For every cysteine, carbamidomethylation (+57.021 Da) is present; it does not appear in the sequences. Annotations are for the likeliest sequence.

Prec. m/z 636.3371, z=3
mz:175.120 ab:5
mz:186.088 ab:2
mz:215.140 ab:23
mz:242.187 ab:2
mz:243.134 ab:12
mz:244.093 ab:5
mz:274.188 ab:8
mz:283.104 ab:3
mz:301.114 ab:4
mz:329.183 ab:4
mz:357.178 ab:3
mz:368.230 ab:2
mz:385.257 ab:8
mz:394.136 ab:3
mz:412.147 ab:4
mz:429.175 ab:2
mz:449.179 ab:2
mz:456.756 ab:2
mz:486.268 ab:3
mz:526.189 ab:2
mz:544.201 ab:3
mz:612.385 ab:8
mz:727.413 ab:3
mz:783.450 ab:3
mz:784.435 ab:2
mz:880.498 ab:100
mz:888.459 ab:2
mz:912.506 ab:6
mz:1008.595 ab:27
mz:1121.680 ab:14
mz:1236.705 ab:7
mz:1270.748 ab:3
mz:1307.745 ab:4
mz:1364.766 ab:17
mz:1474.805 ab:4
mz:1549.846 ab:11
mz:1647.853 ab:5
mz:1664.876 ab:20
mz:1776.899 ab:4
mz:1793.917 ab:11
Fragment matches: y1 = 175.120, internal-GQ = 186.088, a2 = 215.140, internal-IK = 242.187, b2 = 243.134, internal-GAD = 244.093, internal-N[+0.9840]GQ = 301.114, internal-GADI = 357.178, y3-NH3 = 368.230, y3 = 385.257, y5 = 612.385, y7 = 783.450, y8 = 880.498, y17-H2O++ = 888.459, y9 = 1008.595, y10 = 1121.680, y11 = 1236.705, y12 = 1307.745, y13 = 1364.766, y14-H2O = 1474.805, y15 = 1549.846, y16-NH3 = 1647.853, y16 = 1664.876, y17-NH3 = 1776.899, y17 = 1793.917
Ranked matches:
* IEN[+0.9840]GQGADIKPGNNLPLR (0.90)
Mods: deamidation on N3; Monoisotopic mass: 1905.9908 Da; Bonds covered: 13 of 17; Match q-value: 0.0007; Protein match: Large ribosomal subunit protein uL2 (rplB, A0ABY3Z3Q2); Location: 117-134; Precursor neutral mass: 1905.989 Da

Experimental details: The sample derives from Streptomyces rimosus subsp. rimosus. Sample details: material: cells. The protease used was trypsin. The mass spectrometer used for acquisition was Q Exactive HF. Multiply charged fragments may be listed at their singly charged m/z, since the data were charge-deconvoluted.